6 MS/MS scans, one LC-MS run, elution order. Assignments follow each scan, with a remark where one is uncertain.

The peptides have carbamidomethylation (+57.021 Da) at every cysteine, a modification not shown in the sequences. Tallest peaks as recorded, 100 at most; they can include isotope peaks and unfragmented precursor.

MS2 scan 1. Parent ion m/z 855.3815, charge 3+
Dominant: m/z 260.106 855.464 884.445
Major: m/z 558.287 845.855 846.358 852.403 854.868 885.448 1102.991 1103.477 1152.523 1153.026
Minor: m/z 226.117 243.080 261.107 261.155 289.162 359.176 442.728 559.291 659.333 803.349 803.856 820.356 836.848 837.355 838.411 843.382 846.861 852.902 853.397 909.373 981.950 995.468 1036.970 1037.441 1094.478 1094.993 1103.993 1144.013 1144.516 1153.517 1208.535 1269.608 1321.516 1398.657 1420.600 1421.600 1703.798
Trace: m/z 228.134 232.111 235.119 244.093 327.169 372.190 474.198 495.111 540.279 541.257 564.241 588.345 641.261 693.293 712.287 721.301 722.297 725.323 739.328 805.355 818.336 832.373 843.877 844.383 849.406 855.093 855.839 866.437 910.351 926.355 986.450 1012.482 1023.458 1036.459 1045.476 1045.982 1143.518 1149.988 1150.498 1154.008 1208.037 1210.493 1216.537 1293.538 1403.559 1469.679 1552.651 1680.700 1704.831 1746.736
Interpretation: MQVDQEEPHAEEQQPQTPAENK with an M+1 precursor (99%)
Matched intensity: 52%
Backbone bonds with an ion: 13 of 21
Peak annotations:
mz,ion
260.106,b2+
884.445,y8+
558.287,y5+
1152.523,y20++
1153.026,y20++ iso1
1102.991,y19++
852.403,y15++
885.448,y8+ iso1
243.080,b2-NH3+
852.902,y15++ iso1
659.333,y6+
559.291,y5+ iso1
442.728,y8++
261.155,y2+
1036.970,y18-NH3++
261.107,b2+ iso1
359.176,b3+
1703.798,y15+
853.397,y15++ iso2
995.468,y9-NH3+
1144.013,y20-NH3++
1144.516,y20-NH3++ iso1
1269.608,y11+
1398.657,y12+
226.117,internal-QP
1208.535,y21-NH3++ iso1
1208.037,y21-NH3++
1469.679,y13+
1045.982,y18++ iso1
232.111,a2+
1045.476,y18++
244.093,internal-DQ
327.169,internal-PQT
1036.459,y18-H2O++
866.437,y8-H2O+
1143.518,y20-H2O++
1216.537,y21++
235.119,internal-PH
474.198,b4+
372.190,y3-H2O+
564.241,internal-PHAEE
712.287,b12++
541.257,y5-NH3+
540.279,y5-H2O+
228.134,internal-QV

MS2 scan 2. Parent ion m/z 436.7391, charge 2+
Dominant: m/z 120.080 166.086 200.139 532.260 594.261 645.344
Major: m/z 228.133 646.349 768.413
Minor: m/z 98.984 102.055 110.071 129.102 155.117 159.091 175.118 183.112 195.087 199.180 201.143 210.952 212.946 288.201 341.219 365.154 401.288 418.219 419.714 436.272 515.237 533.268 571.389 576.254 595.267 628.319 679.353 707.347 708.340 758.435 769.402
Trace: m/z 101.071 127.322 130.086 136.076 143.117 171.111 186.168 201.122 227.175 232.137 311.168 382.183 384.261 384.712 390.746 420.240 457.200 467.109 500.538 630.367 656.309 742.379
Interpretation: NLLNWGR (99%)
Matched intensity: 44%
Backbone bonds with an ion: 6 of 6
Peak annotations:
mz,ion
645.344,y5+
200.139,a2+
532.260,y4+
228.133,b2+
646.349,y5+ iso1
175.118,y1+
533.268,y4+ iso1
515.237,y4-NH3+
199.180,internal-LL-CO
201.143,a2+ iso1
418.219,y3+
628.319,y5-NH3+
159.091,immonium W
341.219,b3+
758.435,y6+
227.175,internal-LL
232.137,y2+

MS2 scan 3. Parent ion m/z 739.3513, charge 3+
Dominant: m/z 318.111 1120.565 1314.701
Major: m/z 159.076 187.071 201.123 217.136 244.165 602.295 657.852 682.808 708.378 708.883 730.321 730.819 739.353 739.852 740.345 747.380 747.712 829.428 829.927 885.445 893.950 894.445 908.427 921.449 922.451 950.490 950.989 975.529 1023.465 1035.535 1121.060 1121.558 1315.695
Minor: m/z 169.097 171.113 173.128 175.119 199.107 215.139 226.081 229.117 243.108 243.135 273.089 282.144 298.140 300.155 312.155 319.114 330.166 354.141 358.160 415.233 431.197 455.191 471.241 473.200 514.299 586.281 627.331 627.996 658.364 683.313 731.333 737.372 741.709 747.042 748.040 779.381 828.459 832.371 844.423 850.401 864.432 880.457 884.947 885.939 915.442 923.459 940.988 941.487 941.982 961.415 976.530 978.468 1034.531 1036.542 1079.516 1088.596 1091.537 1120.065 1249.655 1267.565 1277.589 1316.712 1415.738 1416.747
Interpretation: no peptide assigned

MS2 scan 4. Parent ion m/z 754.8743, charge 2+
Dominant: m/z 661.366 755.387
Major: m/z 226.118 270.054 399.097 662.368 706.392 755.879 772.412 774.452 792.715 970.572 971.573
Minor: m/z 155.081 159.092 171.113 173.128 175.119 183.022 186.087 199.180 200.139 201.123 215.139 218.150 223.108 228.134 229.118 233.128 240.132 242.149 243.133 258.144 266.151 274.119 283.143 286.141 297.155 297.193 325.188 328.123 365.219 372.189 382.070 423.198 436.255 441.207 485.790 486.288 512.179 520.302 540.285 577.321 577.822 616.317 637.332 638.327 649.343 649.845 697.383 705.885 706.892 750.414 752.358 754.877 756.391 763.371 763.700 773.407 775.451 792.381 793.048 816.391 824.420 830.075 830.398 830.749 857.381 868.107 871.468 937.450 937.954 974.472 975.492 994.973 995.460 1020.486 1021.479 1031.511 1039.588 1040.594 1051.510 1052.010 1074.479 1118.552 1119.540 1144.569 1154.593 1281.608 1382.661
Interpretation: LGSNS(+79.97)PVLPQAFAK (99%)
Matched intensity: 41%
Backbone bonds with an ion: 9 of 13
Peak annotations:
mz,ion
661.366,y6+
970.572,y9+
662.368,y6+ iso1
971.573,y9+ iso1
774.452,y7+
706.392,p-H3PO4++ iso1
520.302,y10-H3PO4++
705.885,p-H3PO4++
577.321,y11-H3PO4++
218.150,y2+
1039.588,y10-H3PO4+
750.414,b8-H3PO4+
171.113,b2+
637.332,b7-H3PO4+
441.207,b5-H3PO4+
201.123,y2-NH3+
754.877,p++
365.219,y3+
775.451,y7+ iso1
436.255,y4+
649.343,y13-H3PO4++
1040.594,y10-H3PO4+ iso1
577.822,y11-H3PO4++ iso1
372.189,b4+
200.139,y2-H2O+
706.892,p-H3PO4++ iso2
258.144,b3+
485.790,y9++
240.132,b3-H2O+
297.155,internal-PQA
649.845,y13-H3PO4++ iso1

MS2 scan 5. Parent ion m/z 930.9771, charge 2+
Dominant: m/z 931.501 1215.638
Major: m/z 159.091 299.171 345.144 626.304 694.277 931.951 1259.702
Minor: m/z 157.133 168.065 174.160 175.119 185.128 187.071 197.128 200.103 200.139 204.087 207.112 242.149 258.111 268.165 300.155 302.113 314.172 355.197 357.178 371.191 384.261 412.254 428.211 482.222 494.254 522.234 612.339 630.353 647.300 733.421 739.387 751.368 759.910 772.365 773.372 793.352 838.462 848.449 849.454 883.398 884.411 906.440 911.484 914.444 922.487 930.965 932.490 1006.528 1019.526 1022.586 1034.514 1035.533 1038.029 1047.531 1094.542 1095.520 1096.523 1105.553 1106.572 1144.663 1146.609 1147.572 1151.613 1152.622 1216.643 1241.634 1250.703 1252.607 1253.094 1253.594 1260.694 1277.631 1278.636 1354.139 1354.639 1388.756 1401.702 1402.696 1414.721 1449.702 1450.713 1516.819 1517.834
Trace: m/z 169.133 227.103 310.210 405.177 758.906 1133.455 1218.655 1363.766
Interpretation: LANLPEKPPAIDWAYY (99%)
Matched intensity: 26%
Backbone bonds with an ion: 7 of 15
Peak annotations:
mz,ion
299.171,b3+
159.091,immonium W
1259.702,b12+
345.144,y2+
185.128,b2+
1449.702,y12+
1260.694,b12+ iso1
157.133,a2+
384.261,a4+
412.254,b4+
355.197,internal-PEK
1450.713,y12+ iso1
1516.819,b14+
1095.520,y9+
1517.834,b14+ iso1
630.353,b12++
1144.663,b11+
1096.523,y9+ iso1
883.398,y7-H2O+
300.155,internal-AID
758.906,b14++

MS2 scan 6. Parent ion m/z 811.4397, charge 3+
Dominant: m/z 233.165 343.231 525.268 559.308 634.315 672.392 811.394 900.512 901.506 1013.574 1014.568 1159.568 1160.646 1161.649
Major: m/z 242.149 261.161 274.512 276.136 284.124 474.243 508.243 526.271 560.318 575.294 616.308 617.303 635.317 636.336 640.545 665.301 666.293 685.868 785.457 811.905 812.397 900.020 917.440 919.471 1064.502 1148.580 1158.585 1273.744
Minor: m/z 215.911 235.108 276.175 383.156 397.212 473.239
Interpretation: FLSGTQPGEIQLFLDLLSEPVK with an M+1 precursor (90%)
Matched intensity: 60%
Backbone bonds with an ion: 10 of 21
Peak annotations:
mz,ion
1161.649,y10+ iso1
900.512,y8+
343.231,y3+
1013.574,y9+
1160.646,y10+
672.392,y6+
1014.568,y9+ iso1
233.165,a2+
559.308,y5+
634.315,b6+
525.268,internal-PGEIQ
242.149,internal-IQ
261.161,b2+
526.271,internal-PGEIQ iso1
917.440,b9+
616.308,b6-H2O+
1273.744,y11+
1158.585,b11+
635.317,b6+ iso1
617.303,b6-NH3+
284.124,internal-PGE

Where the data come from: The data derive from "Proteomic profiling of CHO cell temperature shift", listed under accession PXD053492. organism=Cricetulus griseus. Cells were lysed in RIPA buffer with sonication, then digested with trypsin by semi-automated SP3. Peptides were separated by nano C18 reversed-phase LC with a 150 min gradient and analysed by Orbitrap DDA (top 20 HCD) in positive mode. The sample: strain: CHO-K1 (monoclonal antibody producing); material: cells; medium: SFM-II; treatment: temperature shift to 31 °C. The proteins were cleaved with trypsin. Mass spectrometer Orbitrap Eclipse, fragmentation HCD.